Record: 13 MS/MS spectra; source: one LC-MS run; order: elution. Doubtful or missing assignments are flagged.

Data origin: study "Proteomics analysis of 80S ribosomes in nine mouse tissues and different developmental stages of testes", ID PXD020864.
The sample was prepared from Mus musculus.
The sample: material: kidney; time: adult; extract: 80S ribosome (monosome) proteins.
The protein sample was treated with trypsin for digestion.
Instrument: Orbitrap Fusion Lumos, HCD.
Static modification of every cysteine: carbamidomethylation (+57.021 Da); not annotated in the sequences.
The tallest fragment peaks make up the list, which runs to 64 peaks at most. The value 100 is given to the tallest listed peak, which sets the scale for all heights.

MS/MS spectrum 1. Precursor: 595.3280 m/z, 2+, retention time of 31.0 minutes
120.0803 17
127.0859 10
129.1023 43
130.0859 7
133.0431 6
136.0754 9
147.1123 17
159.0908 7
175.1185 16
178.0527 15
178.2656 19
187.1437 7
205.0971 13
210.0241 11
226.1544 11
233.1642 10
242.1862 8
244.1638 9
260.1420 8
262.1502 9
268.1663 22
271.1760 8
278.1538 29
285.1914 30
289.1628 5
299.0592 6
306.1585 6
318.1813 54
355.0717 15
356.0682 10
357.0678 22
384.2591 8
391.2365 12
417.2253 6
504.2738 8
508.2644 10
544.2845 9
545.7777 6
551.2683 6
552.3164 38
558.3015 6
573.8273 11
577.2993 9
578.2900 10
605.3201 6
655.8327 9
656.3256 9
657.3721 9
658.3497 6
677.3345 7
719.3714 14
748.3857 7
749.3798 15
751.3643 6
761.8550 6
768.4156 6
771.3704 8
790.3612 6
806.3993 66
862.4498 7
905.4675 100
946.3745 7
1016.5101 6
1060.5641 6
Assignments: y1 at 175.12 | y2 at 262.15 | y4 at 504.27 | y5 at 605.32 | y6 at 719.37 | y7 at 806.40 | y8 at 905.47 | b2 at 285.19 | b3 at 384.26 | b2-NH3 at 268.17
First choice: IK[Carbamyl]VSNTLESR 45%; else [Carbamyl]-IKVSNTLESR 40%; else anything else 15%
Neutral mass: 1188.641 Da

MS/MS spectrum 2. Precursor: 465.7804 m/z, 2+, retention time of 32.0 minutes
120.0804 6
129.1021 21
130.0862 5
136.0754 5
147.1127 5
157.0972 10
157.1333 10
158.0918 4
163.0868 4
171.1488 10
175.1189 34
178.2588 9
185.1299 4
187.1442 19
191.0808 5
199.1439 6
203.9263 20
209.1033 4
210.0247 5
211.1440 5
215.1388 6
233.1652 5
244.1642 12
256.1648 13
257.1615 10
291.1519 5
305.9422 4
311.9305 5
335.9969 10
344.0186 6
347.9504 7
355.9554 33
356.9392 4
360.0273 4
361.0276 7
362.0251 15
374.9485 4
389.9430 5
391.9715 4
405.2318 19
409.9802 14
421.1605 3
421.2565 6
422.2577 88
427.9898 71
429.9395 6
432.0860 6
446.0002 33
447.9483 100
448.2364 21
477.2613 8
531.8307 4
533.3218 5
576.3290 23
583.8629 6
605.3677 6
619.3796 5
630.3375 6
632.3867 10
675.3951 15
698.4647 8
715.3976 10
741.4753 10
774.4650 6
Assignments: y1 at 175.12 | y3 at 477.26 | y4 at 576.33 | y5 at 675.40 | y6 at 774.47 | b2 at 157.10 | b3 at 256.16 | y1-NH3 at 158.09 | a2 at 129.10
First choice: GVVVVMK[Carbamyl]R 90%
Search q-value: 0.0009; From protein: Large ribosomal subunit protein eL28 (Rpl28, P41105); Species: Mus musculus; Neutral mass: 929.546 Da

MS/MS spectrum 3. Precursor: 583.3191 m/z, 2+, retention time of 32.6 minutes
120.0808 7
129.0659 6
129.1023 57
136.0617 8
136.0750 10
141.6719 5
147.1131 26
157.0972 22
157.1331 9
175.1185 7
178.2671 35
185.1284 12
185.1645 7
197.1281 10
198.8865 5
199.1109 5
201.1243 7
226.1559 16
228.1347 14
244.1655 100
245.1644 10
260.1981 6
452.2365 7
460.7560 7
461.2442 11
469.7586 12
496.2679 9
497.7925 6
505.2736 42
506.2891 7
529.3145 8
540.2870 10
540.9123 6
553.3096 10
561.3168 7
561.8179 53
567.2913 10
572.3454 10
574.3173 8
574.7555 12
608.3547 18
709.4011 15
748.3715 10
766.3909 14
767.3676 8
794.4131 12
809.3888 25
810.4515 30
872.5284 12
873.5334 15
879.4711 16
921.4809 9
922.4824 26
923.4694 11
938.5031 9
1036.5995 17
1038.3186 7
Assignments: y1 at 147.11 | y2 at 244.17 | y5 at 572.35 | y6 at 709.40 | y7 at 810.45 | y8 at 938.50 | y8++ at 469.76 | y9++ at 505.27 | b1 at 157.10 | b2 at 228.13 | b7 at 809.39 | b8 at 922.48 | y2-H2O at 226.16 | y8-NH3 at 921.48 | y8-H2O++ at 460.76 | y8-NH3++ at 461.24 | y9-H2O++ at 496.27 | a1 at 129.10 | prec-H2O++ at 574.32
First choice: [Carbamyl]-LAQTHTNIPK 85%; else anything else 15%
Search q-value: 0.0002; From protein: Dipeptidase 1 (Dpep1, P31428); Species: Mus musculus; Neutral mass: 1164.624 Da

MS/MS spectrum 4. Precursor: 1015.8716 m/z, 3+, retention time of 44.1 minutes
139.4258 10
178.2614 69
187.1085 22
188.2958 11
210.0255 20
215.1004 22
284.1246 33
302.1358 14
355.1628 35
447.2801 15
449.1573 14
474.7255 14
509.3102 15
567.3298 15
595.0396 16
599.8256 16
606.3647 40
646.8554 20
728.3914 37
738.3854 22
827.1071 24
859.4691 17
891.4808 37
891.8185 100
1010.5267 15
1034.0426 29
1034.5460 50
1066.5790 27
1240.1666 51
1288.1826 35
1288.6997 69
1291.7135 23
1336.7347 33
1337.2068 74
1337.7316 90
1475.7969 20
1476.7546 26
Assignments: y6 at 728.39 | y9 at 1066.58 | y11 at 1291.71 | y13 at 1475.80 | y13++ at 738.39 | y19++ at 1034.04 | y24++ at 1288.18 | y25++ at 1336.73 | b2 at 215.10 | b3 at 302.14 | b3-H2O at 284.12 | b4-H2O at 355.16 | a2 at 187.11 | int(PPVSK) at 509.31 | int(PPPVSK) at 606.36 | y19++ iso1 at 1034.55
First choice: DVSAPPPVSKPPAPTQPSPQPQIPCPARK as its M+1 isotope 60%; else DVSAPPPVSKPPAPTQ[Deamidated]PSPQPQIPCPARK 20%; else anything else 20%
From protein: Pyruvate dehydrogenase protein X component, mitochondrial (Pdhx, Q8BKZ9); Species: Mus musculus; Neutral mass: 3044.593 Da (M+1 peak)

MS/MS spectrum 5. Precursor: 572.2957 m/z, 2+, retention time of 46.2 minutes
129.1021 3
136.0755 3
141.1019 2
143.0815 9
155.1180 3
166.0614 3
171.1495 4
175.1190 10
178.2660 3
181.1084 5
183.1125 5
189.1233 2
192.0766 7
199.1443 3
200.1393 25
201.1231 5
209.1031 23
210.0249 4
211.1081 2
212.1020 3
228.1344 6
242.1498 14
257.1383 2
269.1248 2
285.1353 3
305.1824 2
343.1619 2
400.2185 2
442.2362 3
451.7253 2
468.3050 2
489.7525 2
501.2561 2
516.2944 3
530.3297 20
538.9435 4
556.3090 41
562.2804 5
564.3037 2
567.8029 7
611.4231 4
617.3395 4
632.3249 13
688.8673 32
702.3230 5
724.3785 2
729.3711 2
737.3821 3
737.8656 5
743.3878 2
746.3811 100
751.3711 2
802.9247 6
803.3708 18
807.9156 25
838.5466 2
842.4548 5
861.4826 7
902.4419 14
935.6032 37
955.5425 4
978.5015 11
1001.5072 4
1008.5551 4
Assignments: y3 at 305.18 | y4 at 442.24 | y6 at 702.32 | y7 at 803.37 | y8 at 902.44 | y8++ at 451.73 | y9 at 1001.51 | y9++ at 501.26 | b1 at 143.08 | b2 at 242.15 | y1-H2O at 129.10 | y2-H2O at 200.14 | y2-NH3 at 201.12
First choice: [Carbamyl]-VVVTMEHSAK 35%; else anything else 65%
Neutral mass: 1142.577 Da

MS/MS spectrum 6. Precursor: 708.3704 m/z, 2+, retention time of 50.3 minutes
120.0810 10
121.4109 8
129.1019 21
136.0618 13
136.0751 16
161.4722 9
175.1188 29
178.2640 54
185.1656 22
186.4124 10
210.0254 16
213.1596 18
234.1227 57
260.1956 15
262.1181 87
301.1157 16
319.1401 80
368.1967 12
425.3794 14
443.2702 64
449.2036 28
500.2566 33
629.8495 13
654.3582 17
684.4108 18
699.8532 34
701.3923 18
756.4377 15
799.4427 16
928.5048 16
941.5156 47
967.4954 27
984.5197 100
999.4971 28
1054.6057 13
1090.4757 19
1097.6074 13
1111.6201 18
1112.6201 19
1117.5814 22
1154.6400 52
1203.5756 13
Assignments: y1 at 175.12 | y3 at 443.27 | y5 at 684.41 | y6 at 799.44 | y8 at 984.52 | y9 at 1097.61 | y10 at 1154.64 | b2 at 262.12 | b3 at 319.14 | y8-NH3 at 967.50 | a2 at 234.12 | prec-NH3++ at 699.85 | int(GQD) at 301.12 | immonium F at 120.08
First choice: NFGIGQDIQPK[Carbamyl]R 90%
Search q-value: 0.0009; From protein: Large ribosomal subunit protein eL8 (Rpl7a, P12970); Species: Mus musculus; Neutral mass: 1414.726 Da

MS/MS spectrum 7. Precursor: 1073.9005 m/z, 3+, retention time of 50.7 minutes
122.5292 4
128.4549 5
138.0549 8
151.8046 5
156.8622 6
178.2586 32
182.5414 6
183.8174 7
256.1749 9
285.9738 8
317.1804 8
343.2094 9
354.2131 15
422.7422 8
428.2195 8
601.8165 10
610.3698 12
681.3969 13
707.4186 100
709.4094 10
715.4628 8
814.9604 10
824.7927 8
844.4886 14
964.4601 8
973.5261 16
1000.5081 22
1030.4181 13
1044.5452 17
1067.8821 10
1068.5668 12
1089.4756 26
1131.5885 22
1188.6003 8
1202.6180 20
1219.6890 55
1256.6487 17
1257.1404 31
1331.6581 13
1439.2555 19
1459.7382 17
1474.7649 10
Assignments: y3 at 343.21 | y6 at 610.37 | y7 at 707.42 | y7++ at 354.21 | y8 at 844.49 | y8++ at 422.74 | y9 at 973.53 | y10 at 1044.55 | y11 at 1131.59 | y12 at 1202.62 | y12++ at 601.82 | y13 at 1331.66 | y14 at 1459.74 | y19++ at 1000.51 | b2 at 256.17 | b6 at 681.40 | b12 at 1219.69 | b24++ at 1256.65 | prec-NH3+++ at 1067.88 | b24++ iso1 at 1257.14
First choice: VRVPTQPTSGPVPTTQIQEASAEHPPAVAPR as its M+1 isotope 90%
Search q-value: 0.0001; From protein: NADH dehydrogenase (Ubiquinone) flavoprotein 3 (Ndufv3, Q91WP8); Species: Mus musculus; Neutral mass: 3218.680 Da (M+1 peak)

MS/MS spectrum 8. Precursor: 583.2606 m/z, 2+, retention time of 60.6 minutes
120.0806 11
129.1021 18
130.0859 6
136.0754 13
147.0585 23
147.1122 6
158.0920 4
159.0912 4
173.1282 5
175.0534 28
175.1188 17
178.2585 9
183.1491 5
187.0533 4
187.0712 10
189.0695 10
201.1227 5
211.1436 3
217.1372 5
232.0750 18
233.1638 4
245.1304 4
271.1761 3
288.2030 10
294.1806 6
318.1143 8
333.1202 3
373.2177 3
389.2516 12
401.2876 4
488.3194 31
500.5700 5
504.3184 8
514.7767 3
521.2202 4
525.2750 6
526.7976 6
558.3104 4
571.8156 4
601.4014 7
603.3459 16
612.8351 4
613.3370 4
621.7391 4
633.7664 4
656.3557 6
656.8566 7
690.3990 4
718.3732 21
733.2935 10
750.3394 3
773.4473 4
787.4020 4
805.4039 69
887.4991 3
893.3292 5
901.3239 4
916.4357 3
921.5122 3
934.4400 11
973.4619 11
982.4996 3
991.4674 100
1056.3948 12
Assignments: y1 at 175.12 | y2 at 288.20 | y3 at 401.29 | y4 at 488.32 | y5 at 603.35 | y6 at 718.37 | y7 at 805.40 | y8 at 934.44 | y9 at 991.47 | b1 at 175.05 | b2 at 232.08 | y1-NH3 at 158.09 | y2-NH3 at 271.18 | y8-H2O at 916.44 | y9-H2O at 973.46 | a1 at 147.06 | a3 at 333.12 | int(SI-CO) at 173.13 | int(GE) at 187.07 | int(SI) at 201.12
First choice: [Carbamyl]-MGESDDSILR 90%
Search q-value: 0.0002; Neutral mass: 1164.507 Da

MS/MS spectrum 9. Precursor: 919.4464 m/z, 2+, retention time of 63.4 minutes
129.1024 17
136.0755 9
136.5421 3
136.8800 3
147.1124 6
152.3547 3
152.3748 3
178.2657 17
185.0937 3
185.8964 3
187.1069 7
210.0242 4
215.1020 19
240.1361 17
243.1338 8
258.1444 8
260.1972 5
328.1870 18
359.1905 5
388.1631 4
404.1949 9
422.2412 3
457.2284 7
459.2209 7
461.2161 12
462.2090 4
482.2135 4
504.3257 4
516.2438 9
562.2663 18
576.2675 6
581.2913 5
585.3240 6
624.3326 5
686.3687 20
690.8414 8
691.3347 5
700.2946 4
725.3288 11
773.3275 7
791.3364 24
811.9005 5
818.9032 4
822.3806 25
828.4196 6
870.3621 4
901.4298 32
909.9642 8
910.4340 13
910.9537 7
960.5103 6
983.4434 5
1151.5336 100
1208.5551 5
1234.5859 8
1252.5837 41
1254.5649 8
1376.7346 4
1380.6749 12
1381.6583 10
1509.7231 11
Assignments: y3 at 482.21 | y4 at 581.29 | y6 at 870.36 | y7 at 983.44 | y9 at 1151.53 | y9++ at 576.27 | y10 at 1252.58 | y11 at 1380.67 | y11++ at 690.84 | y12 at 1509.72 | y13++ at 811.90 | b2 at 215.10 | b3 at 328.19 | b4 at 457.23 | b5 at 585.32 | b6 at 686.37 | y10-H2O at 1234.59 | a2 at 187.11 | prec-NH3++ at 910.43 | int(EK-H2O) at 240.14 | int(IE) at 243.13 | int(EK) at 258.14 | int(EKT) at 359.19
First choice: DVIEKTPALCEVFCR as its M+1 isotope 90%
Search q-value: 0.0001; From protein: Glutathione hydrolase 1 proenzyme (Ggt1, Q60928); Species: Mus musculus; Neutral mass: 1836.878 Da (M+1 peak)

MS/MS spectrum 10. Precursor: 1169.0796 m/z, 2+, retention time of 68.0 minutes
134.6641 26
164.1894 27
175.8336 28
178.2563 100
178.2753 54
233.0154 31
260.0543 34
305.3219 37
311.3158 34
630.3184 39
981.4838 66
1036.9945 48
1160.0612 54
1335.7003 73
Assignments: y6 at 630.32 | y13 at 1335.70 | b18++ at 981.48 | y19-NH3++ at 1036.99 | prec-NH3++ at 1160.06
First choice: VFQPMFNHSIFTSAVSPAAER as its M+1 isotope 60%; else anything else 40%
Neutral mass: 2336.145 Da (M+1 peak)

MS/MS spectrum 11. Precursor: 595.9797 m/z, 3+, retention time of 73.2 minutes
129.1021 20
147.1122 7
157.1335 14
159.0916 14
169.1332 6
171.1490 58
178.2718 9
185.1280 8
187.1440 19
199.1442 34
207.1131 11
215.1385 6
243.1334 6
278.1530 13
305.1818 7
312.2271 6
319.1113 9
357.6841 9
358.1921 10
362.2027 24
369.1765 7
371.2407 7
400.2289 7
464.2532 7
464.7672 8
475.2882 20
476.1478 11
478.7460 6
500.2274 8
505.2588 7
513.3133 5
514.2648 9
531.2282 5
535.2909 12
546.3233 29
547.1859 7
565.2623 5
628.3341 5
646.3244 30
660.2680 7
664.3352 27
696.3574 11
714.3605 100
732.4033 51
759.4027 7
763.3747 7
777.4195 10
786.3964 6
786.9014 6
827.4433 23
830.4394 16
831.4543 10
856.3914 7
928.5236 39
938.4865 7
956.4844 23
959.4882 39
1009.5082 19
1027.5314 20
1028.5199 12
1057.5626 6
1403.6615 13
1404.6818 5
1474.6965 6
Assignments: y1 at 147.11 | y2 at 278.15 | y4 at 464.25 | y5 at 535.29 | y6 at 646.32 | y7 at 759.40 | y8 at 830.44 | y9 at 959.49 | y14++ at 786.40 | b2 at 215.14 | b3 at 371.24 | b6 at 714.36 | b6++ at 357.68 | b7 at 827.44 | b8 at 956.48 | b8++ at 478.75 | b9 at 1027.53 | b9++ at 514.26 | y1-H2O at 129.10 | b6-H2O at 696.36 | b8-H2O at 938.49 | b9-H2O at 1009.51 | b9-H2O++ at 505.26 | a2 at 187.14 | int(AI-CO) at 157.13 | int(AI) at 185.13 | int(IE) at 243.13 | int(E[Dehydrated]ASV) at 369.18 | int(RPMD) at 500.23 | y14++ iso1 at 786.90
First choice: TIRPMDIEAIE[Dehydrated]ASVMK 55%; else anything else 45%
Neutral mass: 1784.917 Da

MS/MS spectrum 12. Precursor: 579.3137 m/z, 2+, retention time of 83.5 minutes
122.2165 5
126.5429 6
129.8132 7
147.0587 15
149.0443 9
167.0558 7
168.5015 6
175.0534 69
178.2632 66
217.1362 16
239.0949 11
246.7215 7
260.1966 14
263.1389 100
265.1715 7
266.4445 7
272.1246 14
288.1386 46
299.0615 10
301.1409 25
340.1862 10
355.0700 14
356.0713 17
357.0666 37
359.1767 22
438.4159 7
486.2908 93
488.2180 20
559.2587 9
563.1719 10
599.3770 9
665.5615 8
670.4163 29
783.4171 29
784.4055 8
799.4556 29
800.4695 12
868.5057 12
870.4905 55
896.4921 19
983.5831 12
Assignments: y2 at 260.20 | y4 at 486.29 | y5 at 599.38 | y6 at 670.42 | y7 at 799.46 | y8 at 870.49 | y9 at 983.58 | b1 at 175.05 | b2 at 288.14 | b3 at 359.18 | b4 at 488.22 | b5 at 559.26 | a1 at 147.06 | int(AEA) at 272.12 | int(IPE) at 340.19
First choice: [Carbamyl]-MIAEAIPELK 90%
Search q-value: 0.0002; From protein: Malate dehydrogenase, mitochondrial (Mdh2, P08249); Species: Mus musculus; Neutral mass: 1156.613 Da

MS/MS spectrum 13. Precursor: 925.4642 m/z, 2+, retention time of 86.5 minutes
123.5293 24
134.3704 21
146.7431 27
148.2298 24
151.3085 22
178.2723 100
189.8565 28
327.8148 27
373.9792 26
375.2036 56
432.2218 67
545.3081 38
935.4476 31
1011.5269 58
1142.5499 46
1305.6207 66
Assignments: y10 at 1011.53 | y11 at 1142.55 | y12 at 1305.62 | b3 at 375.20 | b4 at 432.22 | b5 at 545.31
First choice: [Carbamyl]-ALFGLYMSASHIASNPK 40%; else anything else 60%
Neutral mass: 1848.914 Da